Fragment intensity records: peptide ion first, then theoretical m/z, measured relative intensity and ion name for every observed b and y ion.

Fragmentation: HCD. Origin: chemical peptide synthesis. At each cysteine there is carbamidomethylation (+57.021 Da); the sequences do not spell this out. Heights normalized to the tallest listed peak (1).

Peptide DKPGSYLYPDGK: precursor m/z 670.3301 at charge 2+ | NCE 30
1096.531   1.00 = y10 | 548.769   0.71 = y10^2 | 416.214   0.50 = y4
204.134   0.30 = y2 | 244.129   0.21 = b2 | 579.277   0.20 = y5
999.478   0.17 = y9 | 612.817   0.11 = y11^2 | 924.446   0.10 = b8
942.457   0.09 = y8 | 1136.526   0.09 = b10 | 398.203   0.07 = b4
692.361   0.07 = y6 | 855.425   0.06 = y7 | 319.161   0.04 = y3
761.383   0.04 = b7 | 147.113   0.03 = y1 | 500.243   0.02 = y9^2

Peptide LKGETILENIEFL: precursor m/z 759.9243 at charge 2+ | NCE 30
279.170   1.00 = y2 | 998.552   0.37 = b9 | 1240.678   0.36 = b11
132.102   0.25 = y1 | 642.382   0.25 = b6 | 1111.636   0.23 = b10
884.509   0.18 = b8 | 755.466   0.17 = b7 | 499.779   0.12 = b9^2
529.298   0.09 = b5 | 242.186   0.08 = b2 | 556.322   0.06 = b10^2
408.213   0.05 = y3 | 428.250   0.05 = b4 | 620.843   0.04 = b11^2
1387.747   0.03 = b12 | 442.758   0.02 = b8^2 | 521.297   0.02 = y4
694.377   0.02 = b12^2

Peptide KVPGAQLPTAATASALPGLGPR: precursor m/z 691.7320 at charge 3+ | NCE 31
596.352   1.00 = y6 | 867.505   0.48 = y9 | 709.436   0.28 = y7
780.473   0.22 = y8 | 938.542   0.17 = y10 | 298.679   0.13 = y6^2
694.425   0.12 = b7 | 228.171   0.10 = b2 | 1039.589   0.09 = y11
568.327   0.08 = b12^2 | 1034.599   0.08 = b11 | 517.803   0.07 = b11^2
499.299   0.06 = y5 | 963.562   0.06 = b10 | 482.285   0.05 = b10^2
647.362   0.05 = b14^2 | 892.525   0.05 = b9 | 329.193   0.04 = y3
581.341   0.04 = b6 | 355.221   0.03 = y7^2 | 603.846   0.03 = b13^2
1110.627   0.03 = y12 | 272.172   0.02 = y2 | 446.766   0.02 = b9^2
453.282   0.02 = b5 | 682.880   0.02 = b15^2 | 347.716   0.01 = b7^2
396.242   0.01 = b8^2 | 442.277   0.01 = y4 | 1135.647   0.01 = b12
1379.764   0.01 = y15

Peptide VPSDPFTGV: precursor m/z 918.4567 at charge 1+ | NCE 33
520.277   1.00 = y5 | 399.187   0.81 = b4 | 819.388   0.34 = y8
276.155   0.31 = y3 | 197.128   0.22 = b2 | 643.309   0.22 = b6
496.240   0.14 = b5 | 423.224   0.12 = y4 | 801.378   0.12 = b8
635.304   0.11 = y6 | 744.356   0.10 = b7 | 284.160   0.06 = b3
175.108   0.04 = y2 | 118.086   0.01 = y1

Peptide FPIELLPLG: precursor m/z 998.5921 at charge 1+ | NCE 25
713.423   1.00 = b6 | 600.339   0.37 = b5 | 286.176   0.11 = y3
487.255   0.10 = b4 | 923.560   0.10 = b8 | 399.260   0.06 = y4
810.476   0.06 = b7 | 358.213   0.04 = b3 | 245.128   0.02 = b2
512.344   0.01 = y5

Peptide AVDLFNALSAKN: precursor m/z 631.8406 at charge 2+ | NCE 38
286.140   1.00 = b3 | 171.113   0.56 = b2 | 419.225   0.29 = y4
261.156   0.28 = y2 | 864.457   0.14 = y8 | 332.193   0.13 = y3
532.309   0.13 = y5 | 717.389   0.13 = y7 | 1092.568   0.11 = y10
603.346   0.09 = y6 | 399.224   0.07 = b4 | 977.541   0.03 = y9
133.061   0.02 = y1 | 731.372   0.01 = b7

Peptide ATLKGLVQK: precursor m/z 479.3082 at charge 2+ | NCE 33
544.345   1.00 = y5 | 147.113   0.90 = y1 | 672.440   0.74 = y6
785.524   0.36 = y7 | 584.377   0.31 = b6 | 683.445   0.29 = b7
471.293   0.26 = b5 | 275.171   0.25 = y2 | 443.790   0.25 = y8^2
173.092   0.24 = b2 | 374.240   0.21 = y3 | 393.266   0.20 = y7^2
336.724   0.19 = y6^2 | 244.166   0.11 = y4^2 | 811.504   0.11 = b8
487.324   0.09 = y4

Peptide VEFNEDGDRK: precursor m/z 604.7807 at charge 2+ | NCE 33
229.118   1.00 = b2 | 980.443   1.00 = y8 | 490.725   0.75 = y8^2
833.375   0.57 = y7 | 475.262   0.42 = y4 | 590.289   0.41 = y5
555.247   0.39 = y9^2 | 719.332   0.36 = y6 | 303.214   0.27 = y2
1109.486   0.17 = y9 | 417.191   0.14 = y7^2 | 376.187   0.07 = b3
147.113   0.04 = y1 | 490.230   0.04 = b4 | 619.272   0.03 = b5
418.241   0.02 = y3 | 906.348   0.02 = b8 | 1062.449   0.02 = b9
360.170   0.01 = y6^2 | 734.299   0.01 = b6